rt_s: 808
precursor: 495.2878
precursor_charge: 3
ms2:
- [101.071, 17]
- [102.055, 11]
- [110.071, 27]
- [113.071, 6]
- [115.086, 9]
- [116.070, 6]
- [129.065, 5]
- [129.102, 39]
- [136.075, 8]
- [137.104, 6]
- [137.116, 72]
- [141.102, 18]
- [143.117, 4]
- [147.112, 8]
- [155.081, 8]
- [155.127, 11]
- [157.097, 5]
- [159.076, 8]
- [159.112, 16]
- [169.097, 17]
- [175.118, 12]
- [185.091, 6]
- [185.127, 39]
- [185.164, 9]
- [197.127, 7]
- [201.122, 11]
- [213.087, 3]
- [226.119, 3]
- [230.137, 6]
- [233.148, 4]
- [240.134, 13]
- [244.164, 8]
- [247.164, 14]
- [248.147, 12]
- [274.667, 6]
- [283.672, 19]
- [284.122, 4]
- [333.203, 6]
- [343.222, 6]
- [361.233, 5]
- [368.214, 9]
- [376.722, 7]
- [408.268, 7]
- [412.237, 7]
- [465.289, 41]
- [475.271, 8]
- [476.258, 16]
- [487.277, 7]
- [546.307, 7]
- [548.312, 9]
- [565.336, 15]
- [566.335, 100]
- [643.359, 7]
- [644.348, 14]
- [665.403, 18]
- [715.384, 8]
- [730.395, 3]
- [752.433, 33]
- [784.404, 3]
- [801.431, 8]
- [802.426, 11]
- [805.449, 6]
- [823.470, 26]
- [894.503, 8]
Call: QK[+8.0142]LDPAASVTGSK[+8.0142]R[+10.0083], 0.99
Mods: a heavy SILAC label on K2, a heavy SILAC label on K13 and a heavy SILAC label on R14
Formula: C43[13C]18H108N12[15N]8O21
Theoretical neutral mass: 1482.8365 Da
Error: +3.4 ppm
Matched intensity: 62%
Protein: Proliferation marker protein Ki-67 (MKI67, P46013)
Organism: Homo sapiens
Neutral mass: 1482.842 Da
Matched peaks: 101.071 = a1 | 141.102 = internal PA-CO | 159.076 = internal AS | 169.097 = internal PA | 185.091 = internal DP-CO | 185.127 = y1 | 201.122 = internal VT | 213.087 = internal DP | 233.148 = y4(2+) | 240.134 = internal PAA | 247.164 = b2-H2O | 248.147 = b2-NH3 | 274.667 = y5-H2O(2+) | 283.672 = y5(2+) | 284.122 = internal DPA | 333.203 = y6(2+) | 361.233 = b3-NH3 | 368.214 = y7-NH3(2+) | 376.722 = y7(2+) | 408.268 = y3 | 412.237 = y8(2+) | 465.289 = y4 | 475.271 = b4-H2O | 476.258 = b4-NH3 | 487.277 = y10-H2O(2+) | 566.335 = y5 | 643.359 = b6-H2O | 644.348 = b6-NH3 | 665.403 = y6 | 715.384 = b7-NH3 | 752.433 = y7 | 801.431 = b8-H2O | 802.426 = b8-NH3 | 805.449 = y8-H2O | 823.470 = y8 | 894.503 = y9

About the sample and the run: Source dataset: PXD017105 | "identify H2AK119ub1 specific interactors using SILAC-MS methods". Source organism: Homo sapiens. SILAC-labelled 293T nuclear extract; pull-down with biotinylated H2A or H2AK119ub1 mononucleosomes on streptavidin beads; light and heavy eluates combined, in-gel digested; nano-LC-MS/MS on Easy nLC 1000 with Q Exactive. Recorded for this sample: strain: HEK293T; material: nuclear extract pull-down; extract: mononucleosome pull-down, in-gel digest; bait: H2AK119ub1 mononucleosome and unmodified H2A mononucleosome mixed. The sample was digested using trypsin. Which instrument and fragmentation? Q Exactive and HCD.